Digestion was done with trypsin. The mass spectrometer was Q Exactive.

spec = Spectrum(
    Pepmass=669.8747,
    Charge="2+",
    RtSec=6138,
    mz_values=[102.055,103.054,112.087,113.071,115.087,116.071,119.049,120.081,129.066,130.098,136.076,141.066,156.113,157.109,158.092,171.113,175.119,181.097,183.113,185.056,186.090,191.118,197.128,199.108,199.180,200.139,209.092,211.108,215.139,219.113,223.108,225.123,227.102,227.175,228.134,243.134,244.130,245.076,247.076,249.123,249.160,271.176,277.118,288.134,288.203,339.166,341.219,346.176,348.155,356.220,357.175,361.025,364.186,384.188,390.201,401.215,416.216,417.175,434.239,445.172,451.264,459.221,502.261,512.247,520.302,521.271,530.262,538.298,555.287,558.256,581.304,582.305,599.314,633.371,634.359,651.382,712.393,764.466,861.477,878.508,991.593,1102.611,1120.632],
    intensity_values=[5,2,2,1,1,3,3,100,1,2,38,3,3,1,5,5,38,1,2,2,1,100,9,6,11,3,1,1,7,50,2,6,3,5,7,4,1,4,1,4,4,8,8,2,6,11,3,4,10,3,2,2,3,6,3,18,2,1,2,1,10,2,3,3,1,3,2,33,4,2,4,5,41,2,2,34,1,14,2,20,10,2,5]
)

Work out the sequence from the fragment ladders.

Precursor m/z 669.8747, charge 2+, neutral mass 1337.735 Da.

Here is the y series, read from the C-terminus and starting from water plus a proton (19.018):
y1 175.119: +156.101 = R
y2 288.203: +113.084 = L/I
y3 451.264: +163.061 = Y
y4 538.298: +87.034 = S
y5 651.382: +113.084 = L/I
y6 764.466: +113.084 = L/I
y7 878.508: +114.042 = N
y8 991.593: +113.085 = L/I
y9 1120.632: +129.039 = E
From the final y ion to the full peptide (MH+): 218.11 = tentatively A + F, order unknown

Stepping through the b ions from the N-terminus, beginning from a proton (1.007):
b2 219.113: +218.106 = tentatively A + F, order unknown
b3 348.155: +129.042 = E

Combined: [gap 218.106]ELNLLSYLR. These steps give only the mass of each gap. I and L are not distinguished.

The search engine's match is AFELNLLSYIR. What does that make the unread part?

The gap of 218.106 is AF, calculated 218.106.
The whole peptide comes to 1337.734 Da, against 1337.735 measured.

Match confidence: very strong, 99%
Assignments: 175.119 (y_1); 288.203 (y_2); 451.264 (y_3); 538.298 (y_4); 651.382 (y_5); 764.466 (y_6); 878.508 (y_7); 991.593 (y_8); 1120.632 (y_9); 634.359 (y_10++); 219.113 (b_2); 348.155 (b_3); 157.109 (y_1-H2O); 158.092 (y_1-NH3); 271.176 (y_2-NH3); 434.239 (y_3-NH3); 521.271 (y_4-NH3); 633.371 (y_5-H2O); 861.477 (y_7-NH3); 558.256 (b_5-NH3); 191.118 (a_2); 200.139 (int(LN-CO)); 215.139 (int(EL-CO)); 225.123 (int(EL-H2O)); 228.134 (int(LN)); 243.134 (int(EL)); 249.123 (int(FE-CO)); 277.118 (int(FE)); 339.166 (int(ELN-H2O)); 341.219 (int(LNL)); 346.176 (int(LSY-H2O)); 357.175 (int(ELN)); 364.186 (int(LSY)); 390.201 (int(FEL)); 102.055 (imm E); 112.087 (imm R-NH3); 120.081 (imm F); 136.076 (imm Y)
Looks chimeric with: IIELMDAVDEYIPTPER (3+), giving 227.175 (b_2); 356.220 (b_3); 401.215 (y_3); 502.261 (y_4); 599.314 (y_5)